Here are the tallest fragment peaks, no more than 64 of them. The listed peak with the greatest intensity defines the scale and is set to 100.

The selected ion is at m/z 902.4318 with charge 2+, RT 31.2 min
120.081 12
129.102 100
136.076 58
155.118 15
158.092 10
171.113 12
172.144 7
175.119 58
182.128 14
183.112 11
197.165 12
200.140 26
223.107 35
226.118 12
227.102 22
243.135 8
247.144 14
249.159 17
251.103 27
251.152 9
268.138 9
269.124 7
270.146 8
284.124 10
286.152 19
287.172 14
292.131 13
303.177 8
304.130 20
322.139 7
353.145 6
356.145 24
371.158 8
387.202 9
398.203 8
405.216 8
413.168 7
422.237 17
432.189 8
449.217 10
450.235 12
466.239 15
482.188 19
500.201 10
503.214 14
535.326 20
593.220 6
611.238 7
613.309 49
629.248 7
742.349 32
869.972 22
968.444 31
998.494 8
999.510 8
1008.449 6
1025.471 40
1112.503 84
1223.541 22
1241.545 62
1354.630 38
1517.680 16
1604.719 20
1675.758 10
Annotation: 175.119 is y1+, 303.177 is y2+, 466.239 is y3+, 613.309 is y4+, 742.349 is y5+, 968.444 is y7+, 1025.471 is y8+, 1112.503 is y9+, 1241.545 is y10+, 1354.630 is y11+, 1517.680 is y12+, 1604.719 is y13+, 1675.758 is y14+, 200.140 is b2+, 287.172 is b3+, 450.235 is b4+, 158.092 is y1-NH3+, 286.152 is y2-NH3+, 449.217 is y3-NH3+, 1008.449 is y8-NH3+, 1223.541 is y10-H2O+, 182.128 is b2-H2O+, 183.112 is b2-NH3+, 270.146 is b3-NH3+, 172.144 is a2+, 422.237 is a4+, 223.107 is SY-CO internal, 227.102 is PE internal, 243.135 is IE internal, 251.103 is SY internal, 284.124 is GPE internal, 292.131 is YQ internal, 304.130 is ASY-H2O internal, 322.139 is ASY internal, 356.145 is PEE internal, 371.158 is ESGP internal, 413.168 is GPEE internal, 503.214 is PEEF internal, 120.081 is imm F, 136.076 is imm Y
Best candidate: KASYIESGPEEFYQR [99%]
PTMs: none
Order not fixed by the main ion series: P9-E10

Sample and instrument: Conditions of this sample: run type: standard. How were the ions fragmented? By HCD. The peptides are synthetic standards.